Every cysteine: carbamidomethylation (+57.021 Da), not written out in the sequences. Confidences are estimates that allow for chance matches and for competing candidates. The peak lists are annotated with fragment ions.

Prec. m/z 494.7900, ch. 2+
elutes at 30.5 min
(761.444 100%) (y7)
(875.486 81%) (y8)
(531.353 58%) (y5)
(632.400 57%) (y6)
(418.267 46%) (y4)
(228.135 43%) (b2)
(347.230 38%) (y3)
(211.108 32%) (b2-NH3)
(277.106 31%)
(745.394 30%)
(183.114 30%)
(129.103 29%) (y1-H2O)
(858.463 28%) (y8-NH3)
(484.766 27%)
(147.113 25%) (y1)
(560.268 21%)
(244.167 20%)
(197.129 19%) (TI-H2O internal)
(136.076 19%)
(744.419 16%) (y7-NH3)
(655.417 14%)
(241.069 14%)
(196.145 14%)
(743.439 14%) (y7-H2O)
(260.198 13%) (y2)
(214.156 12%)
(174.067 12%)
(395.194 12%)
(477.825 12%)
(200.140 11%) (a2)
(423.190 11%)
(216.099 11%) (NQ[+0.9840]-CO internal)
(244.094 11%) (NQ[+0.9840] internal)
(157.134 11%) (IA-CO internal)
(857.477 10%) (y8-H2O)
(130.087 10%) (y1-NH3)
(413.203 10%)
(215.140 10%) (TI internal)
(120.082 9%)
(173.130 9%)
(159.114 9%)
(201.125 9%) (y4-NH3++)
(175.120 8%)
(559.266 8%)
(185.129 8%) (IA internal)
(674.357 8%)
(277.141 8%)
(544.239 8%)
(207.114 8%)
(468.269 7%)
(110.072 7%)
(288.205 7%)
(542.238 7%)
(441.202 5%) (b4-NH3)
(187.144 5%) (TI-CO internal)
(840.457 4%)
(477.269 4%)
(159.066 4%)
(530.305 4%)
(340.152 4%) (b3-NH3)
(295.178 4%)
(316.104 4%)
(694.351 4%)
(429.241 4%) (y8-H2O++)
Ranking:
* LNQ[+0.9840]TIASLK: 99%
Chemical formula: C43H77N11O15; Monoisotopic mass: 987.5601 Da; Precursor mass error: +5.4 ppm; Bonds covered: 8 of 8; Species: Homo sapiens; Neutral mass: 987.565 Da; Order not fixed by the main ion series: none

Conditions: Source species: Homo sapiens. Proteolytic enzyme: trypsin. These are HCD spectra.